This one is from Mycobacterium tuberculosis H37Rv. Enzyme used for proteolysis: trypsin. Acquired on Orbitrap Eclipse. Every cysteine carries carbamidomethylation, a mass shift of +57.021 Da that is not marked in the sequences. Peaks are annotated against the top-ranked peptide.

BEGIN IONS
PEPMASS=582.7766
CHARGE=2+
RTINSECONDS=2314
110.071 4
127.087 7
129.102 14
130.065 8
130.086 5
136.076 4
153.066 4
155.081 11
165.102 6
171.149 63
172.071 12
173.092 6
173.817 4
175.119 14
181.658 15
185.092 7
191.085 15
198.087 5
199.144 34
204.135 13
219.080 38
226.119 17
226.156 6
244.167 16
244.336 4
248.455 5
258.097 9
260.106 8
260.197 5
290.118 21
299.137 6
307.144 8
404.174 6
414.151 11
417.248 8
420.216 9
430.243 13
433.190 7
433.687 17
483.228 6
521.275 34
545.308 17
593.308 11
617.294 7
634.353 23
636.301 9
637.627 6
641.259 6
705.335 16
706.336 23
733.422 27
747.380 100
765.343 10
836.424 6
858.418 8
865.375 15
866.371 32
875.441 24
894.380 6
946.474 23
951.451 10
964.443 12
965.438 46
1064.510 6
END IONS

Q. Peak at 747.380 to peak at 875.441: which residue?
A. That is a gap of 128.061, so it matches glutamine (Q) (residue mass 128.059).

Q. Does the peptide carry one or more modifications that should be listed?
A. Yes, record oxidation on M1.

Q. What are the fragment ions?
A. 747.380 [y6]; 219.080 [b2]; 875.441 [y7]; 946.474 [y8]; 290.118 [b3]; 226.119 [b3-CH4SO]; 191.085 [a2]; 175.119 [y1]; 155.081 [b2-CH4SO]; 858.418 [y7-NH3]

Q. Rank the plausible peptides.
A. M(ox)AAQPEFAQR, 99%
Likely also present: DPDGSVYPSAR/2 at m/z 582.27, with 430.243 [y4]; 593.308 [y5]; 836.424 [y8]; 951.451 [y9]